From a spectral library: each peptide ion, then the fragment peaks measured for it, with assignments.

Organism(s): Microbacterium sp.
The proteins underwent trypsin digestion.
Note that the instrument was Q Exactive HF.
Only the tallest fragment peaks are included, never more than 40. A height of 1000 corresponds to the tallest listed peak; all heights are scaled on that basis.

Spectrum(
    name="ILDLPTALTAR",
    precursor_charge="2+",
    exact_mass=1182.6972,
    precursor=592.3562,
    x=np.array([958.552, 957.535, 842.510, 729.426, 632.381, 342.202, 302.566, 227.175, 212.218, 212.199, 199.180, 175.119, 86.097]),
    RelativeIntensity=np.array([55, 470, 171, 1000, 62, 602, 56, 283, 55, 86, 415, 76, 647]),
    ion=["", "y9", "y8", "y7", "y6", "b3", "", "b2", "", "", "a2", "y1", "immonium L/I"]
)
Certainty: confident

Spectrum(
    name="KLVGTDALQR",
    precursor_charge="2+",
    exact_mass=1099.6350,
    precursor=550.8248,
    x=np.array([972.550, 859.463, 760.395, 703.371, 487.299, 341.257, 323.245, 213.675, 197.165, 175.118, 129.102, 104.515, 101.108, 86.097, 84.081]),
    RelativeIntensity=np.array([443, 753, 502, 56, 151, 60, 65, 76, 80, 50, 1000, 44, 73, 65, 568]),
    ion=["y9", "y8", "y7", "y6", "y4", "b3", "b3-H2O", "", "", "y1", "", "", "a1", "immonium L/I", "immonium K-NH3"]
)
Certainty: confident